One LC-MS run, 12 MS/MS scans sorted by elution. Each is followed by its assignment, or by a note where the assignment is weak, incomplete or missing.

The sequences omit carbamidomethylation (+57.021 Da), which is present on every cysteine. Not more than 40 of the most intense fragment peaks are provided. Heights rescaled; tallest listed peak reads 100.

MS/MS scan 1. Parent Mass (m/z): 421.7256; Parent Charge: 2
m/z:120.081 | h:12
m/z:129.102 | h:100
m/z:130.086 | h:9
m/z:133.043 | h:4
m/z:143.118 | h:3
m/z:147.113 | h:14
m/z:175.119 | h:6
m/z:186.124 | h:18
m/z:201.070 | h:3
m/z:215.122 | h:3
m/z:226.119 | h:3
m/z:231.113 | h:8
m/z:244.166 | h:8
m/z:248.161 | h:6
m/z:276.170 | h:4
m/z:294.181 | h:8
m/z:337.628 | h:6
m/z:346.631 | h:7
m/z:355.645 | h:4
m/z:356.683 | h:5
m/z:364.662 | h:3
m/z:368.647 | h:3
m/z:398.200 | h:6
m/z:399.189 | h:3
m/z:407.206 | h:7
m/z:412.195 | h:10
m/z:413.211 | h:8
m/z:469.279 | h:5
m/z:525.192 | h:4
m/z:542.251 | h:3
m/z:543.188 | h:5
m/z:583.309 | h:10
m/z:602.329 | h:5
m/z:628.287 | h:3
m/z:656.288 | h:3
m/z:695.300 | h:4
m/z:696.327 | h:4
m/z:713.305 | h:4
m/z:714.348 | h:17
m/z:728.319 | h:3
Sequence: KMSTFTK (prob. 95%)
Monoisotopic mass: 841.4368 Da
Bond coverage: 4 of 6
Precursor neutral mass: 841.437 Da
Specificity: one end was not made by the enzyme
Fragment ions:
ion	m/z
immonium F	120.08
y1-18	129.10
y1-17	130.09
y1	147.11
y2	248.16
precursor-17(2+)	413.21
y5	583.31
y6	714.35

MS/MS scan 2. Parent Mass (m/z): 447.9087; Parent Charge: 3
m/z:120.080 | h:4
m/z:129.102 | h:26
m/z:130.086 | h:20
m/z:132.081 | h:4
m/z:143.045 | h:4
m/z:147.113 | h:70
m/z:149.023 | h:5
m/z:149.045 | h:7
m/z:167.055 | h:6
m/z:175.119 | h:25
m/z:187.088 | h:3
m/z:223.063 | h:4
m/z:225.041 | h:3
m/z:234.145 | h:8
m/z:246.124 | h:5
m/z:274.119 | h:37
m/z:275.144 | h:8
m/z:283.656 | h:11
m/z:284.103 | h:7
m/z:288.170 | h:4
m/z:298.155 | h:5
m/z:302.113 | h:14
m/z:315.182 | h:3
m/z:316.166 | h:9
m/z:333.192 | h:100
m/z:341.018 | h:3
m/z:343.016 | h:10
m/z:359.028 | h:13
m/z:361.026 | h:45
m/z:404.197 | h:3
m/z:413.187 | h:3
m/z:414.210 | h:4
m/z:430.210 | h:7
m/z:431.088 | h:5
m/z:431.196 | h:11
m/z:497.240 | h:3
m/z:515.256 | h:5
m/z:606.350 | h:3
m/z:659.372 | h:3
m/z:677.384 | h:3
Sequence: unidentified
Precursor neutral mass: 1340.704 Da

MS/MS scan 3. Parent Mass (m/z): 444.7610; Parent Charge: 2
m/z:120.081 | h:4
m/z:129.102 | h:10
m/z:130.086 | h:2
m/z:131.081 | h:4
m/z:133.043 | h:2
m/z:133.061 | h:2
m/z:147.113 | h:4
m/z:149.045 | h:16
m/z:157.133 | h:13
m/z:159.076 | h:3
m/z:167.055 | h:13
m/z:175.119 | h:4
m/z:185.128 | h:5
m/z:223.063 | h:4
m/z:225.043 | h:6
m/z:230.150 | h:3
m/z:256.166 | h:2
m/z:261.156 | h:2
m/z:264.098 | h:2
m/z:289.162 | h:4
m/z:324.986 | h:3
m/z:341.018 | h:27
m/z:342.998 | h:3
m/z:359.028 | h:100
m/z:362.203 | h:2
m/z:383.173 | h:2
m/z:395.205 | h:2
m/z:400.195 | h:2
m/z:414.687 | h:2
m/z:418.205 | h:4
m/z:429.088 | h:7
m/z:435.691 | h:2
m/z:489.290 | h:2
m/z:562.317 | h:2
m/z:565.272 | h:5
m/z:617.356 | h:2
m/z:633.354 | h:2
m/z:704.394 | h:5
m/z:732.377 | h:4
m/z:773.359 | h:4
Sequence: AIAASITKN (prob. 85%) / anything else (prob. 15%)
Monoisotopic mass: 887.5076 Da
Bond coverage: 6 of 8
Source protein: Apolipoprotein A-I (LOC127362115, A0A8P4GDQ8)
Precursor neutral mass: 887.507 Da
Specificity: one end was not made by the enzyme
Fragment ions:
ion	m/z
y1	133.06
a2	157.13
b2	185.13
b3	256.17
y2	261.16
y3	362.20
y5	562.32
y6	633.35
y7	704.39

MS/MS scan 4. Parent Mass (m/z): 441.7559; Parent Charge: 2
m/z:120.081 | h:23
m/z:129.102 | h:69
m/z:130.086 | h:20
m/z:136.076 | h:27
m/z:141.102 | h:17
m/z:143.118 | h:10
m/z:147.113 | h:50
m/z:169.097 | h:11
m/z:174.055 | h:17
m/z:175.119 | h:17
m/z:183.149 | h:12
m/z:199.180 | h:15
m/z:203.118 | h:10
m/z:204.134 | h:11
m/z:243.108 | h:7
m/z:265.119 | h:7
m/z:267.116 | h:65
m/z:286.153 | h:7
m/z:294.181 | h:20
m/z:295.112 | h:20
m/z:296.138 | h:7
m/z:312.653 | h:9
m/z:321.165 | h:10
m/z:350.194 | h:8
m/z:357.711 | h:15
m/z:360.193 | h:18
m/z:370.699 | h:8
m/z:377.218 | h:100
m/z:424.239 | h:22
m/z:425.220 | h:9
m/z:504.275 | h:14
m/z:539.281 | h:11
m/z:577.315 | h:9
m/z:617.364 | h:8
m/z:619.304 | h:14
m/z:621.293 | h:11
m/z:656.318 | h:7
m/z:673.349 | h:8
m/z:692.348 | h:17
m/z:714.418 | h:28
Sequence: PAPIETVR (prob. 70%) / anything else (prob. 30%)
Precursor neutral mass: 881.497 Da
Fragment ions:
ion	m/z
a2	141.10
b2	169.10
y1	175.12
y6(2+)	357.71
y4	504.28
y5	617.36
y6	714.42

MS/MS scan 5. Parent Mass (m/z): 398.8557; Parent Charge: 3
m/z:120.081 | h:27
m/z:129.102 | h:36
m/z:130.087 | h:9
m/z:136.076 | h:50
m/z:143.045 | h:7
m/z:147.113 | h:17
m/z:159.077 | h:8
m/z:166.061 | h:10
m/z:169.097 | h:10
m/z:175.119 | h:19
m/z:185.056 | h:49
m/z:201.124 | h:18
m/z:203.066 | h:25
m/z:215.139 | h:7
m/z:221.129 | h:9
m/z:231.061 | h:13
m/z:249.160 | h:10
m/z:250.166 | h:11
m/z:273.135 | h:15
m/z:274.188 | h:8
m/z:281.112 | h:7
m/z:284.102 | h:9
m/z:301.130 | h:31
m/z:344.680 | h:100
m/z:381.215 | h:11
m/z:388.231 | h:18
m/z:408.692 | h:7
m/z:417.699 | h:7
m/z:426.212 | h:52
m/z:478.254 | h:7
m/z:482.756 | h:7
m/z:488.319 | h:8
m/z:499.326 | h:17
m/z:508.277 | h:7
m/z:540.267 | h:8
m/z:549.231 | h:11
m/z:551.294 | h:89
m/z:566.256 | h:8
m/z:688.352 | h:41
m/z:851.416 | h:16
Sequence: DDIYHYNVR (prob. 99%)
Monoisotopic mass: 1193.5465 Da
Bond coverage: 8 of 8
Precursor neutral mass: 1193.545 Da
Specificity: one end was not made by the enzyme
Fragment ions:
ion	m/z
immonium Y	136.08
y1	175.12
a2	203.07
b2	231.06
int(YH-28)	273.14
y2	274.19
int(YH)	301.13
y5(2+)	344.68
y3	388.23
y6-17(2+)	417.70
y6(2+)	426.21
y7(2+)	482.76
y8(2+)	540.27
y4	551.29
y5	688.35
y6	851.42

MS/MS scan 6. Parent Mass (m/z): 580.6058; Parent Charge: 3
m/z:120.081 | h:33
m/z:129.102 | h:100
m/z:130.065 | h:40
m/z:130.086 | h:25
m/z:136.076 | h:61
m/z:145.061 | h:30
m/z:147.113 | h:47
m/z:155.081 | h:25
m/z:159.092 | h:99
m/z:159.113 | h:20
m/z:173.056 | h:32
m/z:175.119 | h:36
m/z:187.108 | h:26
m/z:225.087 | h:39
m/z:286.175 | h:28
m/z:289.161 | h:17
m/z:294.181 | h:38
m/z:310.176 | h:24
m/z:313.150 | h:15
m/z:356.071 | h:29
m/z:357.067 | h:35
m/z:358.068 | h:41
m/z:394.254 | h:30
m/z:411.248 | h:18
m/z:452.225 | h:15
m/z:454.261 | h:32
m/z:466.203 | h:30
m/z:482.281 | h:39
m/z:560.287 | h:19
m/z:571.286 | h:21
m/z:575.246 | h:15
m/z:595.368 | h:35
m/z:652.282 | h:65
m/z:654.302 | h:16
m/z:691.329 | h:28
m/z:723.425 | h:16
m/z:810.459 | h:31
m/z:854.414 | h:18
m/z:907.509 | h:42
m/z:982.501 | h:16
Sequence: DGSVDFHKDW(ox)VQYK (prob. 70%) / anything else (prob. 30%)
Precursor neutral mass: 1738.796 Da
Fragment ions:
ion	m/z
immonium F	120.08
y1-18	129.10
y1-17	130.09
immonium Y	136.08
a2	145.06
y1	147.11
immonium W	159.09
b2	173.06
y2	310.18
y8(2+)	560.29
y10(2+)	691.33
y6	854.41
y7	982.50

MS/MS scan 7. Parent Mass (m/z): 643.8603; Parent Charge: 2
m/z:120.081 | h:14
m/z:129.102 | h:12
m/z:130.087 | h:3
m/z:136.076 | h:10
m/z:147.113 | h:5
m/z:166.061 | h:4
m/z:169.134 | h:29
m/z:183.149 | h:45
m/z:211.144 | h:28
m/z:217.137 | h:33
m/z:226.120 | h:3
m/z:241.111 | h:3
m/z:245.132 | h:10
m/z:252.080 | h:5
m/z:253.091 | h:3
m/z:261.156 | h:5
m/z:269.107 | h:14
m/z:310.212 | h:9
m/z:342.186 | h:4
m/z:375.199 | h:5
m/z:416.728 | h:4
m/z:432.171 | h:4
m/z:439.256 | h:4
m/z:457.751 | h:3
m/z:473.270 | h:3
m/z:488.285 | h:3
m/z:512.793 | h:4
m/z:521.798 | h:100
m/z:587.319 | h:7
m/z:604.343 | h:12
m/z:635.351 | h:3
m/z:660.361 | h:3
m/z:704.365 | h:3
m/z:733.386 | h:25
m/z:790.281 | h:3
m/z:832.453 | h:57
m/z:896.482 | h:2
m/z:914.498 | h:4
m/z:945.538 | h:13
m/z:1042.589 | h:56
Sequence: LMPIVESVRDK (prob. 99%)
Monoisotopic mass: 1285.7064 Da
Bond coverage: 7 of 10
Source protein: Apolipoprotein A-I (LOC127362115, A0A8P4GDQ8)
Precursor neutral mass: 1285.706 Da
Specificity: one end was not made by the enzyme
Fragment ions:
ion	m/z
y1-18	129.10
y1-17	130.09
y1	147.11
int(PI-28)	183.15
int(PI)	211.14
a2	217.14
b2	245.13
int(PIV)	310.21
b3	342.19
y7(2+)	416.73
int(PIVE)	439.26
y8(2+)	473.27
y9-18(2+)	512.79
y9(2+)	521.80
y10(2+)	587.32
y5	604.34
precursor-17(2+)	635.35
y6	733.39
y7	832.45
y8	945.54
y9	1042.59

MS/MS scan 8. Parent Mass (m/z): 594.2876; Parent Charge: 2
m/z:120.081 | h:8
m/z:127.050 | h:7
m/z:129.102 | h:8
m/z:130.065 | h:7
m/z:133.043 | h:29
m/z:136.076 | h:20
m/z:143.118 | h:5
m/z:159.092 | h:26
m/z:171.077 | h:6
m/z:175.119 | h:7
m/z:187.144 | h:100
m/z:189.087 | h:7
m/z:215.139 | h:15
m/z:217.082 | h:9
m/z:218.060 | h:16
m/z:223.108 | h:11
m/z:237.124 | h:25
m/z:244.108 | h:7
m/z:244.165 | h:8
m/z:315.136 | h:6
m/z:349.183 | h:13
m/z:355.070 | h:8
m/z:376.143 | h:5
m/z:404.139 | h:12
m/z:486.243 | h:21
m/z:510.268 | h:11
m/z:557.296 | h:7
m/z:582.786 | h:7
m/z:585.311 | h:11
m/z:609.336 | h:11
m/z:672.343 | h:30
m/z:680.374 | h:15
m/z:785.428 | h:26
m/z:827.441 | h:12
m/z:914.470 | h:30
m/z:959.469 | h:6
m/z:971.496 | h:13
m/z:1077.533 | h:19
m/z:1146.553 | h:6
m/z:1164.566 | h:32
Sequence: TDGSFAVFTSR (prob. 99%)
Monoisotopic mass: 1186.5619 Da
Bond coverage: 7 of 10
Source protein: Complement component c3-1 (C3, F8R8R0)
Precursor neutral mass: 1186.561 Da
Fragment ions:
ion	m/z
immonium F	120.08
y1	175.12
a2	189.09
b2	217.08
y4	510.27
y5	609.34
y6	680.37
y7	827.44
y8	914.47
y9	971.50

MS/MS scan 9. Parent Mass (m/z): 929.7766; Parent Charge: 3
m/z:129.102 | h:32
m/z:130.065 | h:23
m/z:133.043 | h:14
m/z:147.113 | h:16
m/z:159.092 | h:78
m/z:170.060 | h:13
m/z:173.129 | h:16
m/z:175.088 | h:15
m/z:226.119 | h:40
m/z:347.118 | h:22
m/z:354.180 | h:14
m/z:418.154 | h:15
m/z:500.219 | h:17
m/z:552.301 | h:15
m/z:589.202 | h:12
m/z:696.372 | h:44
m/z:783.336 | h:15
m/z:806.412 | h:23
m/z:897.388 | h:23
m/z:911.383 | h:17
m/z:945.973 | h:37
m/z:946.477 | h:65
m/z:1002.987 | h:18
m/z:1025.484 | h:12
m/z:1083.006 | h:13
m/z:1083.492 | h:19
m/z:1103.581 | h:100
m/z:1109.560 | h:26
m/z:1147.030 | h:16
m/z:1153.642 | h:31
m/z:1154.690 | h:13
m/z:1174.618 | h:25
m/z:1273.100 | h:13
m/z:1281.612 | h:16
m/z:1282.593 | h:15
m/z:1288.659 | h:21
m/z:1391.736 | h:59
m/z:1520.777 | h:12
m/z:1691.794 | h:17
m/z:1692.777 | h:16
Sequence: PQQENWNPCLEPGKYSNTEVLQR (prob. 90%)
Monoisotopic mass: 2786.3082 Da
Bond coverage: 8 of 22
Source protein: Biotinidase (A0A8C4ELY3)
Precursor neutral mass: 2786.308 Da
Specificity: one end was not made by the enzyme
Fragment ions:
ion	m/z
immonium C(cam)	133.04
immonium W	159.09
b2	226.12
b3	354.18
int(PCLE)	500.22
y12(2+)	696.37
b6	783.34
b7	897.39
y16(2+)	945.97
y8	946.48
y17(2+)	1002.99
y9	1109.56
y21-17(2+)	1273.10
y21(2+)	1281.61
y12	1391.74
y13	1520.78

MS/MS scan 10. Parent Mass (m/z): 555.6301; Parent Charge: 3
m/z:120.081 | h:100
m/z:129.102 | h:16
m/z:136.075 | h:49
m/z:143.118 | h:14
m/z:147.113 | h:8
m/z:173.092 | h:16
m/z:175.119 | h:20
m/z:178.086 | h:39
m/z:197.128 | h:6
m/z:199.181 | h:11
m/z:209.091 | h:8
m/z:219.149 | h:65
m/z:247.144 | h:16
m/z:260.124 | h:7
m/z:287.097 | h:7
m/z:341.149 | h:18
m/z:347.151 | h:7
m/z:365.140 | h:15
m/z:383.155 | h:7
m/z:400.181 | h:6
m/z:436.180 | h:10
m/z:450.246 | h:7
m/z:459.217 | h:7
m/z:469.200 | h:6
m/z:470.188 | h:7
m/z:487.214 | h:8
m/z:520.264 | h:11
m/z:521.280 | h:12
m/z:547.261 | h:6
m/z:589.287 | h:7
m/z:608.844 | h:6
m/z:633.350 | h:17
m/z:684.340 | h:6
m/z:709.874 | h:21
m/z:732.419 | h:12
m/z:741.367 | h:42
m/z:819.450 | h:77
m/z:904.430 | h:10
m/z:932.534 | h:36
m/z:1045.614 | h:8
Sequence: VFSN(deam)GNLISVLCGKR (prob. 95%)
Monoisotopic mass: 1663.8716 Da
Bond coverage: 9 of 14
Source protein: Complement component 1, r subcomponent (A0A8P4KMZ6)
Precursor neutral mass: 1663.868 Da
Fragment ions:
ion	m/z
immonium F	120.08
y1	175.12
a2	219.15
b2	247.14
int(N(deam)GN)	287.10
int(N(deam)GNL)	400.18
y4	520.26
y11(2+)	608.84
y5	633.35
y13(2+)	709.87
y6	732.42
y7	819.45
y8	932.53
y9	1045.61

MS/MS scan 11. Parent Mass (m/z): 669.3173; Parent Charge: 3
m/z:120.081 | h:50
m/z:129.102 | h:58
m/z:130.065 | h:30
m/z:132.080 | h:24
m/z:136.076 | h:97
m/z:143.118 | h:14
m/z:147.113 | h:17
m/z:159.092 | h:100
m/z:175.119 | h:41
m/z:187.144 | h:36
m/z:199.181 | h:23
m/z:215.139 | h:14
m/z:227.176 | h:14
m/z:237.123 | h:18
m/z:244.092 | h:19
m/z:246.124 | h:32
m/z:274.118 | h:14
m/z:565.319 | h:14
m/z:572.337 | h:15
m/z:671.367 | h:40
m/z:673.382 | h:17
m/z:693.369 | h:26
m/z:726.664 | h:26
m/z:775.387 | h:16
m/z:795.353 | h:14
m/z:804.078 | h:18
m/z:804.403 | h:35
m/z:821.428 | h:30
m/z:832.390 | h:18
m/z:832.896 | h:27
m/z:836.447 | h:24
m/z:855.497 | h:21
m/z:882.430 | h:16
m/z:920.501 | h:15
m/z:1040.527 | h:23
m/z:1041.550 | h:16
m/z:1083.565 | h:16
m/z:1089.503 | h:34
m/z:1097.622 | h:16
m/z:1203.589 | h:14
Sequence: ENVDQAMIYVQQINYR + a sodium ion in place of a proton (+21.982 Da) (site open) (prob. 90%)
Precursor neutral mass: 2004.930 Da
Fragment ions:
ion	m/z
immonium Y	136.08
y1	175.12
b2	244.09
y4	565.32
y5	693.37
y6-17	804.40
y6	821.43
y13(2+)	832.39
y13(2+) M+1	832.90
y7	920.50
y8	1083.57

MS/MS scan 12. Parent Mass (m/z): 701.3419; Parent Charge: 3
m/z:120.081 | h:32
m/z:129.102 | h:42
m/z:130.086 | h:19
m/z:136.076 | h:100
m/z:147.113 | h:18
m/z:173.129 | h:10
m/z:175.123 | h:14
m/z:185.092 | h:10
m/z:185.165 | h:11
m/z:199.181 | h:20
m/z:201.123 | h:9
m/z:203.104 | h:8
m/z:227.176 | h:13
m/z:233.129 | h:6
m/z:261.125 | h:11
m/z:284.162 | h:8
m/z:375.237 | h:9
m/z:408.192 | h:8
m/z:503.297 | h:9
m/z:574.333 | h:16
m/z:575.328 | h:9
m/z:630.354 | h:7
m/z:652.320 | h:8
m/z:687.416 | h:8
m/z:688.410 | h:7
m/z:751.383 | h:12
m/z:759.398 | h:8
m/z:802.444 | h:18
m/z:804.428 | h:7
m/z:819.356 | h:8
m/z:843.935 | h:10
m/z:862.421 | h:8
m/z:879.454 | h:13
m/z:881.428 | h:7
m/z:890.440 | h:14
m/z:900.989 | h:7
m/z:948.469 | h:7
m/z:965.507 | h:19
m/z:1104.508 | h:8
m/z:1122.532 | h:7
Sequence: LIVDAGSDN(deam)SYYDLAQSLR at M+1 (prob. 90%)
Monoisotopic mass: 2100.0011 Da
Bond coverage: 7 of 18
Source protein: Fibrinogen C-terminal domain-containing protein (fga, A0A8C4DM08)
Precursor neutral mass: 2101.004 Da (M+1 peak)
Fragment ions:
ion	m/z
immonium Y	136.08
a2	199.18
b2	227.18
y3	375.24
y4	503.30
y5	574.33
y6	687.42
y7	802.44
y8	965.51

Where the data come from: Species sampled: Dicentrarchus labrax. Conditions of this sample: material: blood serum. Proteins were subjected to digestion with trypsin. Tandem mass spectra were obtained on Orbitrap Exploris 480.